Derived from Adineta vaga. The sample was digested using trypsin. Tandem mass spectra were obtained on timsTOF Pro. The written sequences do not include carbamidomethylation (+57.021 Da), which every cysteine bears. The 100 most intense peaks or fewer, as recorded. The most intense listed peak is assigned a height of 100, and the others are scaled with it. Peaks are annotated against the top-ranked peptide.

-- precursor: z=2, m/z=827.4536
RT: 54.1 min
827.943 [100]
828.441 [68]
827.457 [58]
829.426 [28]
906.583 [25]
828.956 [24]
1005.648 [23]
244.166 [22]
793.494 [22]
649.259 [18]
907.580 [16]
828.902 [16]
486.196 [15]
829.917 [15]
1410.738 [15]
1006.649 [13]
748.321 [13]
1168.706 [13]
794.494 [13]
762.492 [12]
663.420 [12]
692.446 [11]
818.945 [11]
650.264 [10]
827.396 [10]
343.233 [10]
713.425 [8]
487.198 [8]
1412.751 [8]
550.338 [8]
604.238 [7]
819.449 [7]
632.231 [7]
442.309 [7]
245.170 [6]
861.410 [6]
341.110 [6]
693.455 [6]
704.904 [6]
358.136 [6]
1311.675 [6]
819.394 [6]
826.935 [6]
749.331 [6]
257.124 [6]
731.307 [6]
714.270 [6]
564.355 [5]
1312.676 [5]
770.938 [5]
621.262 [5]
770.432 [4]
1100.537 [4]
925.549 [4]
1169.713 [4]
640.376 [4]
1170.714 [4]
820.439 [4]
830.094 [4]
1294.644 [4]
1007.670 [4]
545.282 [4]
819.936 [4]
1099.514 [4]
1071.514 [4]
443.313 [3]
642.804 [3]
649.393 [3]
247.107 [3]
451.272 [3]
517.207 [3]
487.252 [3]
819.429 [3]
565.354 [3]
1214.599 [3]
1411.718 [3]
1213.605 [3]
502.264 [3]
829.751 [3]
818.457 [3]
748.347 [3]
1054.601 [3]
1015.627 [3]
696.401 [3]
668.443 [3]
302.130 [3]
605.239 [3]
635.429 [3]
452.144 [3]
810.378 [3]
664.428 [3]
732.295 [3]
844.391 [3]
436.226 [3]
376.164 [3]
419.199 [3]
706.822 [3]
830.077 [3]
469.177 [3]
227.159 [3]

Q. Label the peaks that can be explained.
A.
244.166	y2 +PK
343.233	y3 +V
442.309	y4 +V
692.446	y6 +HI
793.494	y7 +T
906.583	y8 +I
1005.648	y9 +V
1168.706	y10 +Y
358.136	b3 +DNQ
486.196	b4 +Q
649.259	b5 +Y
748.321	b6 +V
861.410	b7 +I
1099.514	b9 +TH
1311.675	b11 +IV
1410.738	b12 +V
640.376	y11-NH3^2
341.110	b3-NH3
469.177	b4-NH3
632.231	b5-NH3
731.307	b6-NH3
844.391	b7-NH3
1294.644	b11-NH3
621.262	a5
818.457	precursor-H2O^2
818.945	precursor-NH3^2
827.457	precursor^2
257.124	internal QQ
245.170	y2 isotope
443.313	y4 isotope
487.198	b4 isotope
650.264	b5 isotope
693.455	y6 isotope
794.494	y7 isotope
819.449	precursor-NH3^2 isotope
907.580	y8 isotope
1006.649	y9 isotope
1169.713	y10 isotope
1170.714	y10 2nd isotope
1312.676	b11 isotope

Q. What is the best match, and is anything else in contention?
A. DNQQYVITHIVVPK (confidence 98%)

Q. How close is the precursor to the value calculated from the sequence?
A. Expected m/z 827.4516; deviation +2.4 ppm.

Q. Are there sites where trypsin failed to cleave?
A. Missed sites: 0.

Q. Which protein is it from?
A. MPN domain-containing protein (XAT740_LOCUS6728, A0A813XNA0, Adineta ricciae), residues 253 to 266; the same sequence is also encoded elsewhere (other genes: 1).